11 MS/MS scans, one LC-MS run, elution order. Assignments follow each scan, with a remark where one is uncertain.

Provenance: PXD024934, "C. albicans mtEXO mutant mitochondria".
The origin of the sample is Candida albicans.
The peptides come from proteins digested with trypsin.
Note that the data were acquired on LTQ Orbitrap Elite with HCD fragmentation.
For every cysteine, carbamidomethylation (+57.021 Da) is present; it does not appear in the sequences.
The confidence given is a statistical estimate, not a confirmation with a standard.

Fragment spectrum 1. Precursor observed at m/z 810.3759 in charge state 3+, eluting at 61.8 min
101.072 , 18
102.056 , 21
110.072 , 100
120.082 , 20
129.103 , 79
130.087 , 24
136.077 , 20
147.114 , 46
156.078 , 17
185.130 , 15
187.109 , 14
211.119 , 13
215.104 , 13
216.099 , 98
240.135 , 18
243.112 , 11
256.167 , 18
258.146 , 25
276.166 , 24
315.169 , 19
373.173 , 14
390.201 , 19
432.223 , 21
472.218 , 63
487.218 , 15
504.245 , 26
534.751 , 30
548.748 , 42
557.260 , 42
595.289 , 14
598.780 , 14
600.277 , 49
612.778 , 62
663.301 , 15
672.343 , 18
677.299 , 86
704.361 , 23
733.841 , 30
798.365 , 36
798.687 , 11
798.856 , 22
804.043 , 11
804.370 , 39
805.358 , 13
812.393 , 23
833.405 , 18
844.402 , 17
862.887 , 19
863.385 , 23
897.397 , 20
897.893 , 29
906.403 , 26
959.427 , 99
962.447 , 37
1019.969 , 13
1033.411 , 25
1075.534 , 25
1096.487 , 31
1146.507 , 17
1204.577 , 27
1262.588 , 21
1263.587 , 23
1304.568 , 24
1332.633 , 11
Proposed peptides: {"AREDQPFDHQEIEESLNNEK picked at isotope +1": "99%"}
Assignments: [(110.072, "imm(H)"), (959.427, "b8+"), (677.299, "b11++"), (129.103, "y1-H2O+"), (472.218, "b4+"), (612.778, "b10++"), (600.277, "b5+"), (147.114, "y1+"), (548.748, "b9++"), (804.370, "precursor-NH3+++"), (962.447, "y8+"), (798.365, "b13++"), (1096.487, "b9+"), (733.841, "b12++"), (897.893, "b15-NH3++"), (1204.577, "y10+"), (504.245, "y4+"), (906.403, "b15++"), (1075.534, "y9+"), (258.146, "y2-H2O+"), (130.087, "y1-NH3+"), (863.385, "b14++ M+1"), (704.361, "y6+"), (102.056, "imm(E)"), (120.082, "imm(F)"), (897.397, "b15-H2O++"), (315.169, "int. SLN"), (862.887, "b14++"), (390.201, "y3+"), (101.072, "imm(Q)"), (833.405, "y7+"), (844.402, "b7+"), (487.218, "y4-NH3+"), (373.173, "y3-NH3+"), (211.119, "b2-NH3+"), (1019.969, "b17++"), (804.043, "precursor-H2O+++"), (1332.633, "y11+")]

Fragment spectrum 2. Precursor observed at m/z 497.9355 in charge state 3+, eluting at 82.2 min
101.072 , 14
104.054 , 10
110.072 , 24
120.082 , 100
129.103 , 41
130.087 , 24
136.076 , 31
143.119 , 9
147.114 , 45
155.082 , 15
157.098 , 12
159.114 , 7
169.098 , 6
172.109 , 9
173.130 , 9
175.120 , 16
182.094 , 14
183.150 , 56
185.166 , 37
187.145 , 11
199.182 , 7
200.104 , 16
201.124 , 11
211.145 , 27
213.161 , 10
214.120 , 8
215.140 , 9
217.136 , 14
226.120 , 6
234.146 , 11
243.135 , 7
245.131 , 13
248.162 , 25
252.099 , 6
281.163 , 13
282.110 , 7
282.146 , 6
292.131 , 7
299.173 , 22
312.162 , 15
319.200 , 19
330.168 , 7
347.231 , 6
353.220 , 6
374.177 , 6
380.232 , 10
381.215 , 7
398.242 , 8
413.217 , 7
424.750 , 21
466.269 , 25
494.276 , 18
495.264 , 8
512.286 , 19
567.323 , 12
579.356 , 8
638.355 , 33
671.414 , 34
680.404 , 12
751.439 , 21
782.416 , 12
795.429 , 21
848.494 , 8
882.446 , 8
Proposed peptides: {"QAVVNPSDTLFATK picked at isotope +1": "99%"}
Assignments: [(120.082, "imm(F)"), (147.114, "y1+"), (129.103, "y1-H2O+"), (248.162, "y2+"), (466.269, "y4+"), (130.087, "y1-NH3+"), (299.173, "b3+"), (795.429, "y7+"), (512.286, "b5+"), (319.200, "y3+"), (494.276, "b5-H2O+"), (200.104, "b2+"), (101.072, "a1+"), (182.094, "b2-H2O+"), (281.163, "b3-H2O+"), (680.404, "y6+"), (187.145, "int. TL-CO"), (380.232, "b4-H2O+"), (215.140, "int. TL"), (172.109, "a2+"), (495.264, "b5-NH3+"), (398.242, "b4+"), (214.120, "int. VN"), (579.356, "y5+"), (330.168, "int. DTL"), (381.215, "b4-NH3+"), (282.146, "b3-NH3+")]

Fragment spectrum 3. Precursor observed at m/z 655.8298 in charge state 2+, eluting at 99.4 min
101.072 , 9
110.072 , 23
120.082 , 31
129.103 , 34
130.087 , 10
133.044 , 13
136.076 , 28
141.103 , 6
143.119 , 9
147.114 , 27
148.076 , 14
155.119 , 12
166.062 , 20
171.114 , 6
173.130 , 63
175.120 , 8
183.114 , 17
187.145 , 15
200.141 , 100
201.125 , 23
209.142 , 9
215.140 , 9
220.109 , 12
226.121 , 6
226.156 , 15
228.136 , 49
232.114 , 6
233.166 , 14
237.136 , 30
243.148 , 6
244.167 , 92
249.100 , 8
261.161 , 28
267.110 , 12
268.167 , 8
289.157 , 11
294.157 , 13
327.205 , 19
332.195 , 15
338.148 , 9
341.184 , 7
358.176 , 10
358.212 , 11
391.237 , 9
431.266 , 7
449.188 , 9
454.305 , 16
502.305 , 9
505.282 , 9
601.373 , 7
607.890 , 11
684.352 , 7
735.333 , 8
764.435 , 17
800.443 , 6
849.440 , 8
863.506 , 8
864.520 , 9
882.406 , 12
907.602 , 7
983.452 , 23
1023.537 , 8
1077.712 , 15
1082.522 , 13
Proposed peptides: {"NLVTFDDFNPK picked at isotope +1": "99%"}
Assignments: [(200.141, "a2+"), (244.167, "y2+"), (228.136, "b2+"), (129.103, "y1-H2O+"), (120.082, "imm(F)"), (147.114, "y1+"), (983.452, "y8+"), (327.205, "b3+"), (226.156, "y2-H2O+"), (1082.522, "y9+"), (882.406, "y7+"), (358.212, "y3+"), (130.087, "y1-NH3+"), (505.282, "y4+"), (735.333, "y6+"), (341.184, "y3-NH3+")]

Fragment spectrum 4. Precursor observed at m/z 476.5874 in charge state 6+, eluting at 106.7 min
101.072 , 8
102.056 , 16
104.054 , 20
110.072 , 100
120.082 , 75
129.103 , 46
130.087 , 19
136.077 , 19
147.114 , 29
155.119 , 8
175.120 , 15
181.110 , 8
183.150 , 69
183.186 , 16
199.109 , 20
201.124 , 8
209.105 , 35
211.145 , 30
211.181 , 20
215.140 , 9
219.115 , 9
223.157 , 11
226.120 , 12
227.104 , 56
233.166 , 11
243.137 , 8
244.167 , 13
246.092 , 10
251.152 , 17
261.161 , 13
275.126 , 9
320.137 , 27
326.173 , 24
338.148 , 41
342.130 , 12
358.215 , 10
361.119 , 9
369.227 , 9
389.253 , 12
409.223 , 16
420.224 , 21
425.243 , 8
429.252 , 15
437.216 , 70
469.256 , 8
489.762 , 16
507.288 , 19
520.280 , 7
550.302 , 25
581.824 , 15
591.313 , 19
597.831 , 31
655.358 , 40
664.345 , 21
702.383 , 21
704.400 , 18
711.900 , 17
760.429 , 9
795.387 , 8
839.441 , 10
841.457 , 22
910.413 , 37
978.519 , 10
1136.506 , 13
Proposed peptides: {"HAEVINMDPEVVPLFAIHHISDNKK picked at isotope +1": "99%"}
Assignments: [(110.072, "imm(H)"), (120.082, "imm(F)"), (437.216, "b4+"), (183.150, "int. PL-CO"), (227.104, "int. PE"), (129.103, "y1-H2O+"), (338.148, "b3+"), (655.358, "y11++"), (910.413, "b8+"), (209.105, "b2+"), (211.145, "int. PL"), (147.114, "y1+"), (320.137, "b3-H2O+"), (550.302, "b5+"), (326.173, "int. PEV"), (841.457, "y7+"), (664.345, "b6+"), (104.054, "imm(M)"), (199.109, "int. PE-CO"), (130.087, "y1-NH3+"), (591.313, "y5+"), (507.288, "y13+++"), (704.400, "y6+"), (711.900, "y12++"), (251.152, "int. IH"), (409.223, "a4+"), (489.762, "y8++"), (102.056, "imm(E)"), (429.252, "int. PLFA"), (581.824, "y10++"), (1136.506, "b10+"), (261.161, "int. LF"), (389.253, "y3+"), (342.130, "int. DPE"), (233.166, "int. LF-CO"), (223.157, "int. IH-CO"), (978.519, "y8+"), (358.215, "int. PLF"), (246.092, "int. NM"), (760.429, "y13++"), (275.126, "int. HH"), (361.119, "int. NMD"), (219.115, "b4++"), (469.256, "int. FAIH"), (201.124, "int. IS"), (795.387, "b7+"), (425.243, "int. PEVV"), (181.110, "a2+")]

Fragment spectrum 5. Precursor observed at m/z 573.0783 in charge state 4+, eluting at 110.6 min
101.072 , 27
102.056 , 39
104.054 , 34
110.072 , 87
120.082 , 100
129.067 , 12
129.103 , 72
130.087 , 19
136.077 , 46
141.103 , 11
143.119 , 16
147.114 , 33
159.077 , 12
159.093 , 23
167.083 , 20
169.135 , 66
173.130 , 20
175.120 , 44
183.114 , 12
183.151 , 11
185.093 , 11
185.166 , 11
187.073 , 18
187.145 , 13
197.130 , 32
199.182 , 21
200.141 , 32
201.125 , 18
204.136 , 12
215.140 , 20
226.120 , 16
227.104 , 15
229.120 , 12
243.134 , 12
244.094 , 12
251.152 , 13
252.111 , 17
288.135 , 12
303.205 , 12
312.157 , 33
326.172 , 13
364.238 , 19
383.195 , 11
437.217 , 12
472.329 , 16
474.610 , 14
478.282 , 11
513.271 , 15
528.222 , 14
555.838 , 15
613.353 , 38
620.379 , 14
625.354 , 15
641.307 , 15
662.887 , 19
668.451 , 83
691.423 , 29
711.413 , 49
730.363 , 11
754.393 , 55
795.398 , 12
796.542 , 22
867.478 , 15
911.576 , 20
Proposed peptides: {"LLHNFELPVDAQDKPVALLR picked at isotope +1": "99%"}
Assignments: [(120.082, "imm(F)"), (110.072, "imm(H)"), (668.451, "y6+"), (169.135, "int. PV-CO"), (754.393, "b6+"), (711.413, "y13++"), (175.120, "y1+"), (102.056, "imm(E)"), (613.353, "y11++"), (312.157, "int. PVD"), (197.130, "int. PV"), (101.072, "imm(Q)"), (796.542, "y7+"), (199.182, "a2+"), (911.576, "y8+"), (215.140, "int. EL-CO"), (662.887, "y12++"), (364.238, "b3+"), (187.073, "int. DA"), (252.111, "int. HN"), (472.329, "y4+"), (867.478, "b7+"), (625.354, "b5+"), (555.838, "y10++"), (474.610, "y13+++"), (528.222, "int. HNFE"), (251.152, "int. LH"), (244.094, "int. QD"), (243.134, "int. EL"), (159.077, "int. DA-CO"), (383.195, "int. PVDA"), (478.282, "b4+")]

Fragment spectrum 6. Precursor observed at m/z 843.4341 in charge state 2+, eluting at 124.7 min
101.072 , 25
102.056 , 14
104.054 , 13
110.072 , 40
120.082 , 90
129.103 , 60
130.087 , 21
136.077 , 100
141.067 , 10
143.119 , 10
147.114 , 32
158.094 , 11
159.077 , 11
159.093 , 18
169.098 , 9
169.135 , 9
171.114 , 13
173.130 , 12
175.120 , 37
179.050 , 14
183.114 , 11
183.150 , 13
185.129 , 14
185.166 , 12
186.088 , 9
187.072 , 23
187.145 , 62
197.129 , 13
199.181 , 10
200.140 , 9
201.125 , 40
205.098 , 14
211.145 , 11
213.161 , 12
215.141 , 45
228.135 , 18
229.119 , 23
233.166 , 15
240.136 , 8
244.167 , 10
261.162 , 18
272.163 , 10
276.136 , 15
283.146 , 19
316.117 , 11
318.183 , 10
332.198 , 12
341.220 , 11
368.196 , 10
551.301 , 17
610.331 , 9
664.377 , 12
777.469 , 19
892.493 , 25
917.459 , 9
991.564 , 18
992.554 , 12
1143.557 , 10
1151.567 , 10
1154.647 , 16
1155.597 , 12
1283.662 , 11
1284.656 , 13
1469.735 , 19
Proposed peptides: {"TLGEEYVDLIYVNR picked at isotope +2": "90%"}
Assignments: [(136.077, "imm(Y)"), (187.145, "a2+"), (215.141, "b2+"), (175.120, "y1+"), (892.493, "y7+"), (777.469, "y6+"), (1469.735, "y12+"), (991.564, "y8+"), (551.301, "y4+"), (102.056, "imm(E)"), (197.129, "b2-H2O+"), (1284.656, "y10+ M+1"), (664.377, "y5+"), (158.094, "y1-NH3+"), (316.117, "int. GEE"), (1283.662, "y10+"), (272.163, "b3+"), (244.167, "a3+")]

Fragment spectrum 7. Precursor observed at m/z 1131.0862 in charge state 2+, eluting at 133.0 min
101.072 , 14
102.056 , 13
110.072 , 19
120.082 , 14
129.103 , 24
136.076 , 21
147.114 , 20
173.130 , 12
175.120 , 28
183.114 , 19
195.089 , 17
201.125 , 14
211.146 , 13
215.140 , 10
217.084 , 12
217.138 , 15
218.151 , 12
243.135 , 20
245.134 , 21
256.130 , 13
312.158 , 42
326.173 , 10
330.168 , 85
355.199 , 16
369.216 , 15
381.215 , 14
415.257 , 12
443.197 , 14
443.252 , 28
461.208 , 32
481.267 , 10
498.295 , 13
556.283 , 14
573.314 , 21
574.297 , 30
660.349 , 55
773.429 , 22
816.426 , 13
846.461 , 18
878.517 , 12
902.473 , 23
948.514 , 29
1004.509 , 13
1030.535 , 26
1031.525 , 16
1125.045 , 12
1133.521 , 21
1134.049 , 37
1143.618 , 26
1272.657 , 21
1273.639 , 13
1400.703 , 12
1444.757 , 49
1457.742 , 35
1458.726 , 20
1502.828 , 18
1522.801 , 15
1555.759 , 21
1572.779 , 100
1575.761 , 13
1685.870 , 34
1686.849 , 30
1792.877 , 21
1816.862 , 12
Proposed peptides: {"ISELMIN(+0.98)GQELQEISGNLNR picked at isotope +2": "85%", "none of these": "15%"}
Assignments: [(1572.779, "y14+"), (330.168, "b3+"), (660.349, "y6+"), (312.158, "b3-H2O+"), (1457.742, "y13+"), (1685.870, "y15+"), (461.208, "int. SELM"), (574.297, "b5+"), (1686.849, "b15+"), (175.120, "y1+"), (443.252, "b4+"), (1030.535, "y9+"), (1143.618, "y10+"), (902.473, "y8+"), (773.429, "y7+"), (573.314, "y5+"), (245.134, "int. LM"), (1272.657, "y11+"), (1555.759, "y14-NH3+"), (243.135, "int. EL"), (183.114, "b2-H2O+"), (217.138, "int. LM-CO"), (101.072, "imm(Q)"), (201.125, "b2+"), (556.283, "b5-H2O+"), (102.056, "imm(E)"), (217.084, "int. SE"), (173.130, "a2+"), (1400.703, "y12+"), (415.257, "a4+"), (215.140, "int. EL-CO")]

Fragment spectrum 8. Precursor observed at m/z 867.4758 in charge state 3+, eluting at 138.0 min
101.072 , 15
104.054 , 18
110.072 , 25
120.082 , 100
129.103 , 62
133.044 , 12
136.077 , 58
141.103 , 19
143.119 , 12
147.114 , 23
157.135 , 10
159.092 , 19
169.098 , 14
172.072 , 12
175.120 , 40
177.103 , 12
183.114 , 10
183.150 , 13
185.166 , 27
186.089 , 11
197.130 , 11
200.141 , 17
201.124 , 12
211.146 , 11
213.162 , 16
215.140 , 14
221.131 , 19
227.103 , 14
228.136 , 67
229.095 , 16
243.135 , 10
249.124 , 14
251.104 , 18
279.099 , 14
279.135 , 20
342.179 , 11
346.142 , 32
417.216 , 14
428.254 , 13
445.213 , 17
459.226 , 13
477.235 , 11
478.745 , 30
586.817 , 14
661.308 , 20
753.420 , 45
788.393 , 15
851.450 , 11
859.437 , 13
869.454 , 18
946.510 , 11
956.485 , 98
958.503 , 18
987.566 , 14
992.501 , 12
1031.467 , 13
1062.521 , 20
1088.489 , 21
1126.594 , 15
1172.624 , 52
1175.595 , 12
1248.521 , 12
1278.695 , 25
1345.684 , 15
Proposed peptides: {"ALDKDIFLAVNGGIPETTELLNQK picked at isotope +1": "35%", "ALDKDIFLAVN(+0.98)GGIPETTELLNQK": "5%", "none of these": "60%"}
The extra dalton could be deamidation or an isotope peak.
Assignments for the first candidate: [(120.082, "imm(F)"), (129.103, "y1-H2O+"), (1172.624, "y10+"), (147.114, "y1+"), (869.454, "b17-NH3++"), (101.072, "imm(Q)"), (987.566, "b9+"), (586.817, "y10++"), (428.254, "b4+"), (157.135, "a2+")]

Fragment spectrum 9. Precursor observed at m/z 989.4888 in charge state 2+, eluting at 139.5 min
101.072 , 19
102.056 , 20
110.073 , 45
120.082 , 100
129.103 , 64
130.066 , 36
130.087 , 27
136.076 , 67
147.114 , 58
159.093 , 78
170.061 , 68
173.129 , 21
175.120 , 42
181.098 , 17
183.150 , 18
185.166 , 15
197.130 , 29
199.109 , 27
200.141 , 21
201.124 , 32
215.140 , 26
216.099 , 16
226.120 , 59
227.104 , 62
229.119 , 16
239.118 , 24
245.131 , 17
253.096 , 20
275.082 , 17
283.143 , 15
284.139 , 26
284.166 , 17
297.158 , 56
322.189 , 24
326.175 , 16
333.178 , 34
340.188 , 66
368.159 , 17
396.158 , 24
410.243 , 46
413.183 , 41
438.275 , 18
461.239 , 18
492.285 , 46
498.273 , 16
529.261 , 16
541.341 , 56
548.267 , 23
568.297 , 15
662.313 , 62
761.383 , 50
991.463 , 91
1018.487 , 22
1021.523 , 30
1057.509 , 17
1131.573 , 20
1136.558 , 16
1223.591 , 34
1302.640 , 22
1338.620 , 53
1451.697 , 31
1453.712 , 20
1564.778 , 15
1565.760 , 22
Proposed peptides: {"WPELLDSDFIVNSQGEK picked at isotope +1": "99%"}
Assignments: [(120.082, "imm(F)"), (159.093, "imm(W)"), (340.188, "int. PEL"), (129.103, "y1-H2O+"), (662.313, "y6+"), (147.114, "y1+"), (1338.620, "y12+"), (761.383, "y7+"), (413.183, "b3+"), (333.178, "y3+"), (1223.591, "y11+"), (1451.697, "y13+"), (1021.523, "y9+"), (130.087, "y1-NH3+"), (284.139, "b2+"), (548.267, "y5+"), (102.056, "imm(E)"), (101.072, "imm(Q)"), (461.239, "y4+"), (1136.558, "y10+"), (568.297, "int. PELLD"), (1564.778, "y14+")]

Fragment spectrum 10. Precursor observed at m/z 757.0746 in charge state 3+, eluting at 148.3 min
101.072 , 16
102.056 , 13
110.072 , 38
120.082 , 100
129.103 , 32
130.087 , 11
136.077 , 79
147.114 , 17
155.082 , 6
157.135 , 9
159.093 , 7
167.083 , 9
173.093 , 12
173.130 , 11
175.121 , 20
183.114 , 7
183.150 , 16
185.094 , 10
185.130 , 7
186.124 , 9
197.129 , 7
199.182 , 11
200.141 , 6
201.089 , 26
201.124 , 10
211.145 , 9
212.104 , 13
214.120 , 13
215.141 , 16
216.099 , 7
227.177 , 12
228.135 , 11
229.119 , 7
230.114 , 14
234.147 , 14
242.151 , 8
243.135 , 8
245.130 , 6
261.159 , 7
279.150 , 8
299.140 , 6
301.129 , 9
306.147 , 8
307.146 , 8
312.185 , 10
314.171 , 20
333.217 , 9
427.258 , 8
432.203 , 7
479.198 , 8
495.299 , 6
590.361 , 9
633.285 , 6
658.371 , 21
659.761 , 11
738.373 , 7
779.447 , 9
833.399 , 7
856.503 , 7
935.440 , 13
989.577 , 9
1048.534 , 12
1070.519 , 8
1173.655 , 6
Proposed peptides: {"AEIIITPSAQYDNFISAVVSK picked at isotope +3": "65%", "AEIIITPSAQYDN(+0.98)FISAVVSK picked at isotope +2": "15%", "AEIIITPSAQ(+0.98)YDNFISAVVSK picked at isotope +2": "5%", "none of these": "15%"}
The extra dalton could be deamidation or an isotope peak.
Assignments for the first candidate: [(120.082, "imm(F)"), (136.077, "imm(Y)"), (129.103, "y1-H2O+"), (201.089, "b2+"), (314.171, "b3+"), (147.114, "y1+"), (101.072, "imm(Q)"), (234.147, "y2+"), (102.056, "imm(E)"), (173.093, "a2+"), (130.087, "y1-NH3+"), (590.361, "y6+"), (333.217, "y3+"), (427.258, "b4+")]

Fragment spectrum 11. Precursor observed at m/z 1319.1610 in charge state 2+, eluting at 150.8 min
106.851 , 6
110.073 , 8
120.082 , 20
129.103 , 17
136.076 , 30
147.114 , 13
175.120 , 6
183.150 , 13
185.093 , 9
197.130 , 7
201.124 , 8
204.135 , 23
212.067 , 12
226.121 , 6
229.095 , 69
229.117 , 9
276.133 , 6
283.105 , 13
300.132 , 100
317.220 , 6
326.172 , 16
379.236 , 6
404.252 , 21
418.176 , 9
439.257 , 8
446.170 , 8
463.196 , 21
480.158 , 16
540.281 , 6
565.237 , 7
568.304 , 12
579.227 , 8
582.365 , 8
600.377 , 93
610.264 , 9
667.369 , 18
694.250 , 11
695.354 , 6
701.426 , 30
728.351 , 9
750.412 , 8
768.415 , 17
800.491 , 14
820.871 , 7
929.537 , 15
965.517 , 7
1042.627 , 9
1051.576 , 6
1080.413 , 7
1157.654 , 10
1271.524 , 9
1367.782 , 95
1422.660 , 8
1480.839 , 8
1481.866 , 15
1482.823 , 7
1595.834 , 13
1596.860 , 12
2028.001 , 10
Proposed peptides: {"NNAYFGCDVDIPIDLEVTPVSIGK picked at isotope +1": "99%"}
Assignments: [(300.132, "b3+"), (1367.782, "y13+"), (600.377, "y6+"), (229.095, "b2+"), (136.076, "imm(Y)"), (701.426, "y7+"), (204.135, "y2+"), (463.196, "b4+"), (404.252, "y4+"), (120.082, "imm(F)"), (667.369, "int. PIDLEV"), (129.103, "y1-H2O+"), (326.172, "int. DIP"), (480.158, "int. FGCD"), (929.537, "y9+"), (800.491, "y8+"), (283.105, "b3-NH3+"), (147.114, "y1+"), (212.067, "b2-NH3+"), (568.304, "int. PIDLE"), (1157.654, "y11+"), (1042.627, "y10+"), (610.264, "b5+"), (229.117, "int. DI"), (446.170, "b4-NH3+"), (582.365, "y6-H2O+"), (201.124, "int. VT"), (439.257, "int. DIPI"), (197.130, "int. PV"), (317.220, "y3+")]